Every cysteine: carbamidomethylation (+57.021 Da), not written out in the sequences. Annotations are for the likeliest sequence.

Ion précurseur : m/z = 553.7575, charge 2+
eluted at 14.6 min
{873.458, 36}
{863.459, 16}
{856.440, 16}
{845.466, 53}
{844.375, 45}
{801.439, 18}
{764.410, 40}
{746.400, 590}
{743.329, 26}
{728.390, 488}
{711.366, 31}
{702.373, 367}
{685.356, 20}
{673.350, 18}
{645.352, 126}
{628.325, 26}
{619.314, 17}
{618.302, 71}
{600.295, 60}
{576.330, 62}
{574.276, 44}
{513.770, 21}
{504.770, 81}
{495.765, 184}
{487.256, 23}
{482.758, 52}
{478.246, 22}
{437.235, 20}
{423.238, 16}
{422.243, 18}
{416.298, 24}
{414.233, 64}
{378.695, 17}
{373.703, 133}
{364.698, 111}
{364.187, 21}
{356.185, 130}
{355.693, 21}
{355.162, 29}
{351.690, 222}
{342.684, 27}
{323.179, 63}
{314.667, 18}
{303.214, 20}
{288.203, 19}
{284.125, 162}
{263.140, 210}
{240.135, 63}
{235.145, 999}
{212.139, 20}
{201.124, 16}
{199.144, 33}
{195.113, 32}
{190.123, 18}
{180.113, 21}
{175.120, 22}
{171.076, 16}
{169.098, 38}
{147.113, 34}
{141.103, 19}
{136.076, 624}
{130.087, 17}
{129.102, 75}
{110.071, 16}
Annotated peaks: [(147.113, "y1 +K"), (303.214, "y2 +R"), (416.298, "y3 +L"), (576.330, "y4 +C"), (743.329, "y5 +S(+79.97)"), (844.375, "y6 +T"), (263.140, "b2 +YV"), (364.187, "b3 +T"), (129.102, "y1-H2O"), (130.087, "y1-NH3"), (645.352, "y5-H3PO4"), (323.179, "y5-H3PO4++"), (746.400, "y6-H3PO4"), (373.703, "y6-H3PO4++"), (845.466, "y7-H3PO4"), (423.238, "y7-H3PO4++"), (235.145, "a2"), (504.770, "parent-H3PO4++"), (201.124, "internal-VT"), (136.076, "immonium Y")]
Assignment: YVTS(+79.97)CLRK [0.99]
PTMs: phosphorylation on S4 | Elemental formula: C44H76N13O16PS | Theoretical neutral mass: 1105.4991 Da | Error: +1.2 ppm | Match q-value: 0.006 | Protein's organism: Homo sapiens | Order not shown by the fragments: Y1-V2

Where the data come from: Sampled organism(s): Homo sapiens. Conditions of this sample: strain: HEK293T; material: Myc-BRD4 immunoprecipitate gel band; genotype: overexpression of Myc-BRD4. Peptides were generated by digestion with trypsin. Recorded with HCD fragmentation (instrument: Orbitrap Fusion Lumos).